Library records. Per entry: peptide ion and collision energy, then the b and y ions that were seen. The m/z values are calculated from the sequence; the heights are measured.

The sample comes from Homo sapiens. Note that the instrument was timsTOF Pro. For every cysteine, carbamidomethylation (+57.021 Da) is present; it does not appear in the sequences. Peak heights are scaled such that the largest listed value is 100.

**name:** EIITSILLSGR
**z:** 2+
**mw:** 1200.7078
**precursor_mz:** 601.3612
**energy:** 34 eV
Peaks
- 959.588 (35) (y9)
- 846.504 (100) (y8)
- 770.466 (31) (b7)
- 745.457 (78) (y7)
- 658.425 (54) (y6)
- 657.382 (11) (b6)
- 545.341 (22) (y5)
- 544.298 (36) (b5)
- 457.266 (18) (b4)
- 432.257 (38) (y4)
- 319.172 (34) (y3)
- 243.134 (23) (b2)

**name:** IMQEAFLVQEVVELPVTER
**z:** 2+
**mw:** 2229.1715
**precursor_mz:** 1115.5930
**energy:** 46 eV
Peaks
- 1387.729 (46) (b12)
- 1298.695 (24) (y11)
- 1288.661 (44) (b11)
- 1189.592 (62) (b10)
- 1170.636 (62) (y10)
- 1060.550 (65) (b9)
- 1041.594 (45) (y9)
- 942.525 (39) (y8)
- 932.491 (61) (b8)
- 843.457 (49) (y7)
- 833.423 (98) (b7)
- 720.339 (86) (b6)
- 714.414 (41) (y6)
- 601.330 (100) (y5)
- 573.270 (68) (b5)
- 373.190 (85) (b3)

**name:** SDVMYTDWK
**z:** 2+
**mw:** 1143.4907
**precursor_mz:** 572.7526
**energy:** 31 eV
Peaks
- 1057.466 (30) (y8)
- 942.439 (47) (y7)
- 843.371 (89) (y6)
- 712.330 (100) (y5)
- 549.267 (51) (y4)
- 448.219 (4) (y3)
- 433.175 (40) (b4)
- 333.192 (82) (y2)
- 302.135 (42) (b3)

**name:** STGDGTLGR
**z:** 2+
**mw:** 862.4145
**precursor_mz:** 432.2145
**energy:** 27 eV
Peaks
- 776.390 (33) (y8)
- 675.342 (100) (y7)
- 618.321 (39) (y6)
- 503.294 (49) (y5)
- 446.272 (25) (y4)
- 345.224 (27) (y3)
- 232.140 (68) (y2)

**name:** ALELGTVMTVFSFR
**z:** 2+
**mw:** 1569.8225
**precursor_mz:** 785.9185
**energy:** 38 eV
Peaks
- 1144.582 (23) (y10)
- 1087.560 (19) (y9)
- 986.513 (24) (y8)
- 887.444 (100) (y7)
- 756.404 (22) (y6)
- 684.393 (27) (b7)
- 655.356 (21) (y5)
- 585.324 (38) (b6)
- 556.288 (27) (y4)
- 427.255 (33) (b4)
- 409.219 (21) (y3)
- 322.187 (35) (y2)
- 314.171 (16) (b3)

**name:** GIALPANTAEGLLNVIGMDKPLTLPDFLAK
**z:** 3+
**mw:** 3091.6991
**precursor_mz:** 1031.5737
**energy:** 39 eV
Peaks
- 1369.744 (74) (y26(2+))
- 1228.677 (90) (y23(2+))
- 1078.113 (69) (y20(2+))
- 938.494 (34) (b10)
- 904.514 (6) (y8)
- 803.466 (62) (y7)
- 738.414 (29) (b8)
- 690.382 (39) (y6)
- 452.287 (59) (b5)
- 355.234 (100) (b4)

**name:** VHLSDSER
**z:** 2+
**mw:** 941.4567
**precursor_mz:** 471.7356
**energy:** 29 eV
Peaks
- 706.337 (100) (y6)
- 593.253 (68) (y5)
- 552.278 (35) (b5)
- 506.221 (48) (y4)
- 391.194 (33) (y3)
- 237.135 (55) (b2)

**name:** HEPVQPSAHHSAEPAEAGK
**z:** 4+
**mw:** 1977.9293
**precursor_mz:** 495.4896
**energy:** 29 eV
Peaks
- 996.474 (35) (y10)
- 983.469 (45) (b9)
- 859.416 (48) (y9)
- 772.384 (17) (y8)
- 694.831 (59) (y14(2+))
- 646.305 (13) (y13(2+))
- 591.289 (65) (b5)
- 572.304 (65) (y6)
- 463.230 (63) (b4)
- 404.214 (54) (y4)
- 286.656 (100) (y6(2+))
- 267.109 (63) (b2)
- 204.134 (52) (y2)

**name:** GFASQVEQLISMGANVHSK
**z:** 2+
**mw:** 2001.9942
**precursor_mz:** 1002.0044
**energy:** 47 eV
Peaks
- 1419.694 (14) (b14)
- 1413.715 (35) (y13)
- 1284.673 (6) (y12)
- 1156.614 (60) (y11)
- 1073.563 (51) (b10)
- 1043.530 (65) (y10)
- 960.479 (37) (b9)
- 930.446 (55) (y9)
- 843.414 (87) (y8)
- 719.336 (60) (b7)
- 712.374 (100) (y7)
- 655.352 (45) (y6)
- 590.293 (43) (b6)
- 584.315 (32) (y5)
- 491.225 (73) (b5)
- 363.166 (63) (b4)
- 276.134 (83) (b3)

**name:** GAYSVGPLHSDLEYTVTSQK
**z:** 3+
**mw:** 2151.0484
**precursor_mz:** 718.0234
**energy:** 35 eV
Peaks
- 1270.616 (19) (y11)
- 955.473 (33) (y8)
- 930.971 (54) (y17(2+))
- 887.455 (28) (y16(2+))
- 882.447 (49) (b9)
- 837.920 (100) (y15(2+))
- 826.430 (21) (y7)
- 704.341 (41) (y12(2+))
- 663.367 (32) (y6)
- 562.320 (19) (y5)
- 534.782 (42) (y9(2+))
- 463.251 (27) (y4)
- 379.161 (30) (b4)
- 362.203 (36) (y3)

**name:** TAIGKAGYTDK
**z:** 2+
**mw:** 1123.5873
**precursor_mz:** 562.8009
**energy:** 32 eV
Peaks
- 952.510 (76) (y9)
- 839.426 (45) (y8)
- 782.404 (44) (y7)
- 654.309 (67) (y6)
- 583.272 (100) (y5)
- 526.251 (67) (y4)

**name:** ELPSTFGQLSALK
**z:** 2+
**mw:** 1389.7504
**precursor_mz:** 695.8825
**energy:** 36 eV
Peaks
- 1148.631 (95) (y11)
- 1060.531 (84) (b10)
- 1051.578 (57) (y10)
- 964.546 (63) (y9)
- 863.499 (91) (y8)
- 860.415 (22) (b8)
- 732.356 (78) (b7)
- 716.430 (39) (y7)
- 675.335 (7) (b6)
- 659.409 (98) (y6)
- 531.350 (63) (y5)
- 418.266 (100) (y4)
- 331.234 (64) (y3)

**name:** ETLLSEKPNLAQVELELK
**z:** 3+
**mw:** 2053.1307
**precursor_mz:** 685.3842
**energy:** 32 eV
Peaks
- 1253.710 (59) (y11)
- 912.527 (84) (y16(2+))
- 855.985 (93) (y15(2+))
- 799.443 (61) (y14(2+))
- 755.927 (82) (y13(2+))
- 502.324 (100) (y4)
- 260.197 (34) (y2)

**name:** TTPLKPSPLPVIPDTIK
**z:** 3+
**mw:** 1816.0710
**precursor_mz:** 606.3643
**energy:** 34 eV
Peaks
- 1276.751 (49) (y12)
- 1131.677 (19) (b11)
- 1092.666 (68) (y10)
- 995.614 (33) (y9)
- 882.529 (100) (y8)
- 807.995 (35) (y15(2+))
- 785.477 (41) (y7)
- 702.927 (37) (y13(2+))
- 686.408 (63) (y6)
- 573.324 (74) (y5)
- 516.808 (79) (b10(2+))
- 441.768 (75) (y8(2+))